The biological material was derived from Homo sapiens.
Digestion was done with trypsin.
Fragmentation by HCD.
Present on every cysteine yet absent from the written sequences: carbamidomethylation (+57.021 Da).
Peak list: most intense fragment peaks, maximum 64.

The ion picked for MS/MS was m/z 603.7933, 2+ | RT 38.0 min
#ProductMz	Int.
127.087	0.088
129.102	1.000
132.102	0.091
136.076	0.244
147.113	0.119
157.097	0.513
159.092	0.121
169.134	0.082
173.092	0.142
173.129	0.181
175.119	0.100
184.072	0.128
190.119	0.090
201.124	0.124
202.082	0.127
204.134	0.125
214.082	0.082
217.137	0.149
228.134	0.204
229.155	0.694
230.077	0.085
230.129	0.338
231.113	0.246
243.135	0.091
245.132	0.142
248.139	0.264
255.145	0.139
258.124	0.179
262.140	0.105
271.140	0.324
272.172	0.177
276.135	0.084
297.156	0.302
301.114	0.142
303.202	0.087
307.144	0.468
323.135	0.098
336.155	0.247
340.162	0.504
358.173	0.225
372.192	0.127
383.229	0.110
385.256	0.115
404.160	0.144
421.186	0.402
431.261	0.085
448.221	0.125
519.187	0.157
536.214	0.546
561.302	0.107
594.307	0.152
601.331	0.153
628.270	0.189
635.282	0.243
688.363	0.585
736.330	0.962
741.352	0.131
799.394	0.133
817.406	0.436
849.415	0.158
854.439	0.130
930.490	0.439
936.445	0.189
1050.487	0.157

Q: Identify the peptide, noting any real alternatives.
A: [Carbamyl]-INSITVDNCK [99%]

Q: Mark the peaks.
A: 129.102 a1 | 736.330 y6 | 536.214 y4 | 157.097 b1 | 340.162 b3-H2O | 307.144 y2 | 421.186 y3 | 271.140 b2 | 635.282 y5 | 358.173 b3 | 936.445 y8 | 173.129 int. SI-CO | 849.415 y7 | 1050.487 y9 | 519.187 y4-NH3 | 404.160 y3-NH3 | 184.072 int. NS-H2O | 202.082 int. NS | 201.124 int. SI | 147.113 y1 | 230.077 int. DN

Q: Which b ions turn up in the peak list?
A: b1, b2 and b3.

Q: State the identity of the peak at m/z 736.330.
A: m/z: 736.330 | Ion: y6 | Description: the last 6 residues (TVDNCK), charge 1+